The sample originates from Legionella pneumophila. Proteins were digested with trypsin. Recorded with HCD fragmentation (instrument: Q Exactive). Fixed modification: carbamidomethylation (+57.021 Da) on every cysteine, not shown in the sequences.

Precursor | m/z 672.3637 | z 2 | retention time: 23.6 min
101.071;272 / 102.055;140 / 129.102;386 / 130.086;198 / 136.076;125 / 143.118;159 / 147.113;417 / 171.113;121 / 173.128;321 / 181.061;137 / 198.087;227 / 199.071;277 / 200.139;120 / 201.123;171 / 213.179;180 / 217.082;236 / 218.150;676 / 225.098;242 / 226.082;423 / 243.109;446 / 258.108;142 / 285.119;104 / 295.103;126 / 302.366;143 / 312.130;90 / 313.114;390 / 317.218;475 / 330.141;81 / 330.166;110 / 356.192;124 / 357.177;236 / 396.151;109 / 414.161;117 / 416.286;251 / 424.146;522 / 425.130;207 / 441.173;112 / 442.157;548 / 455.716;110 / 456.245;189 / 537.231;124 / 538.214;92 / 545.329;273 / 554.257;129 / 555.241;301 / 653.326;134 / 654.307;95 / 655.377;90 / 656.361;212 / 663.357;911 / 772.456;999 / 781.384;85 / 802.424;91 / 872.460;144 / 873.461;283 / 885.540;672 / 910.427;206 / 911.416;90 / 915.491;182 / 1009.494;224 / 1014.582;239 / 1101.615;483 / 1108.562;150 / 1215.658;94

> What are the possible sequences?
{"QNSELVQEVVAK": 0.99}

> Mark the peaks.
- 147.113: y1
- 218.150: y2
- 317.218: y3
- 416.286: y4
- 545.329: y5
- 772.456: y7
- 885.540: y8
- 1014.582: y9
- 1101.615: y10
- 1215.658: y11
- 243.109: b2
- 330.141: b3
- 129.102: y1-H2O
- 130.086: y1-NH3
- 200.139: y2-H2O
- 201.123: y2-NH3
- 655.377: y6-H2O
- 656.361: y6-NH3
- 225.098: b2-H2O
- 226.082: b2-NH3
- 312.130: b3-H2O
- 313.114: b3-NH3
- 441.173: b4-H2O
- 442.157: b4-NH3
- 554.257: b5-H2O
- 555.241: b5-NH3
- 653.326: b6-H2O
- 654.307: b6-NH3
- 781.384: b7-H2O
- 910.427: b8-H2O
- 911.416: b8-NH3
- 1009.494: b9-H2O
- 1108.562: b10-H2O
- 101.071: a1
- 663.357: prec-H2O^2
- 143.118: VA-CO internal
- 171.113: VA internal
- 199.071: SE-H2O internal
- 217.082: SE internal
- 258.108: QE internal
- 330.166: SEL internal
- 357.177: VQE internal
- 456.245: VQEV internal
- 102.055: imm E

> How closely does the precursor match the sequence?
A theoretical m/z of 672.3619 puts the error at +2.7 ppm.

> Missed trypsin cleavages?
There are none.

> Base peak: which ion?
At m/z 772.456 the ion is y7, which denotes the last 7 residues (VQEVVAK), charge 1+.

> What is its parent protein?
Type 4 apparatus protein DotM (dotM, Q5ZYC7), residues 269 to 280.